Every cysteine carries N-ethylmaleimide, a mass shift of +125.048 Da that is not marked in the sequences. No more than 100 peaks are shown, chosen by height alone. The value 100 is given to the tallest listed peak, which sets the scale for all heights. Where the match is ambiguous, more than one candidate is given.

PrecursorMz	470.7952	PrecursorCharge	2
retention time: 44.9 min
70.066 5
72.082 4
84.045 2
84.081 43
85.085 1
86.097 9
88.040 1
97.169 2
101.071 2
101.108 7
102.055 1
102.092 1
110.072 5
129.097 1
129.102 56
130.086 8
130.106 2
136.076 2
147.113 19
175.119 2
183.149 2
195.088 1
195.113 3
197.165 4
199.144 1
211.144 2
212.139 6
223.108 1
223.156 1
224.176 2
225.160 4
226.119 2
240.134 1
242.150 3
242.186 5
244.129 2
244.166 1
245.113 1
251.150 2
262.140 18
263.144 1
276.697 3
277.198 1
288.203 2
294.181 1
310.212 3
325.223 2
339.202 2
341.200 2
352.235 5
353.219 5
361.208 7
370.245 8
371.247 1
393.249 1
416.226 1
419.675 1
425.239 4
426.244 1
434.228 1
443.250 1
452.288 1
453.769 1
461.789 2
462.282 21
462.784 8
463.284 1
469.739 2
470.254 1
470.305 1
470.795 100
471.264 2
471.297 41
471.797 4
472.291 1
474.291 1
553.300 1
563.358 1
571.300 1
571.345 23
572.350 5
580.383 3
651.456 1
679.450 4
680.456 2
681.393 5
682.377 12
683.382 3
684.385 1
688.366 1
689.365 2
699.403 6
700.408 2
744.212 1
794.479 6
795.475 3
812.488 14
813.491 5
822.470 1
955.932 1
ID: KLQPIVDK
Certainty: almost certain, 99%
Other candidates: none
PTMs: none | Molecular formula: C43H77N11O12 | Theoretical neutral mass: 939.5753 Da | Mass error: +0.6 ppm | Share of listed intensity explained: 89% | Bond coverage: 7 of 7 | Taxon: Drosophila melanogaster | Measured neutral mass: 939.576 Da
Labelled peaks:
  70.066 imm P
  72.082 imm V
  84.045 imm Q-NH3
  84.081 imm K-NH3
  85.085 imm K-NH3 isotope
  86.097 imm L/I
  88.040 imm D
  101.071 imm Q
  101.108 a1
  129.102 y1-H2O
  130.086 y1-NH3
  130.106 y1-H2O isotope
  147.113 y1
  183.149 PI-CO internal
  211.144 PI internal
  224.176 b2-H2O
  225.160 b2-NH3
  226.119 QP internal
  242.150 LQ internal
  242.186 b2
  244.129 y2-H2O
  245.113 y2-NH3
  262.140 y2
  263.144 y2 isotope
  310.212 PIV internal
  339.202 LQP internal
  341.200 y6-H2O 2+
  352.235 b3-H2O
  353.219 b3-NH3
  361.208 y3
  370.245 b3
  371.247 b3 isotope
  425.239 PIVD internal
  426.244 PIVD internal isotope
  452.288 LQPI internal
  461.789 prec-H2O 2+
  462.282 prec-NH3 2+
  462.784 prec-NH3 2+ isotope
  463.284 prec-NH3 2+ 2nd isotope
  470.795 prec 2+
  471.297 prec 2+ isotope
  471.797 prec 2+ 2nd isotope
  474.291 y4
  563.358 b5-NH3
  571.345 y5
  572.350 y5 isotope
  580.383 b5
  651.456 a6
  679.450 b6
  680.456 b6 isotope
  681.393 y6-H2O
  682.377 y6-NH3
  683.382 y6-NH3 isotope
  684.385 y6-NH3 2nd isotope
  699.403 y6
  700.408 y6 isotope
  794.479 b7
  795.475 b7 isotope
  812.488 y7
  813.491 y7 isotope

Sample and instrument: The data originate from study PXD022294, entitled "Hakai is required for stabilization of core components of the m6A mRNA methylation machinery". This one is from Drosophila melanogaster. S2R+ cells depleted by dsRNA over 6 days, MG132 for 6 h before RIPA lysis; SILAC heavy/light lysates mixed 1:1, in-gel trypsin digestion, C18 StageTips; LC-MS/MS on Q Exactive Plus, MaxQuant quantification. Conditions of this sample: strain: S2R+; material: cells; genotype: control knockdown (lacZ dsRNA). Peptides were generated by digestion with trypsin. The fragmentation method was HCD, and the measurements were made on Q Exactive Plus.